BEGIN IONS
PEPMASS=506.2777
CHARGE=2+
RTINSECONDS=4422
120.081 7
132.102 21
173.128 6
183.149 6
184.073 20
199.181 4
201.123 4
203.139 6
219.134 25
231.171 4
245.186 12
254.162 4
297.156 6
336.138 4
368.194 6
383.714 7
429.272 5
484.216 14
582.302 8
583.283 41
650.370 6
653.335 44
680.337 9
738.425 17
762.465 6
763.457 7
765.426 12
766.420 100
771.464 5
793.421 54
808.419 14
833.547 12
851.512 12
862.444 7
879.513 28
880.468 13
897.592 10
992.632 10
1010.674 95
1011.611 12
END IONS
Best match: RPDDVPLSL (high)
Modified residues: none; Monoisotopic mass: 1010.5397 Da; Intensity explained: 29%; Bonds covered: 6 of 8; Protein: Leucine-rich repeat and WD repeat-containing protein 1 (LRWD1, Q9UFC0); Precursor neutral mass: 1010.541 Da; Order taken from the database: R1-P2
Ion assignments:
ion	m/z
b7+	793.421
b5+	583.283
y2+	219.134
y1+	132.102
b4+	484.216
a7+	765.426
b6+	680.337
b8-H2O+	862.444
y4+	429.272
y2-H2O+	201.123
b2+	254.162

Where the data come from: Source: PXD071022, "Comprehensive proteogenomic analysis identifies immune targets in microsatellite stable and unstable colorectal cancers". Sample origin: Homo sapiens. Sample details: material: primary tumor tissue (colon); clinical group: colorectal adenocarcinoma; extract: HLA class I peptides (W6/32 immunoprecipitation). Take into account that no protease digestion was applied to these peptides. Instrument = Orbitrap Ascend.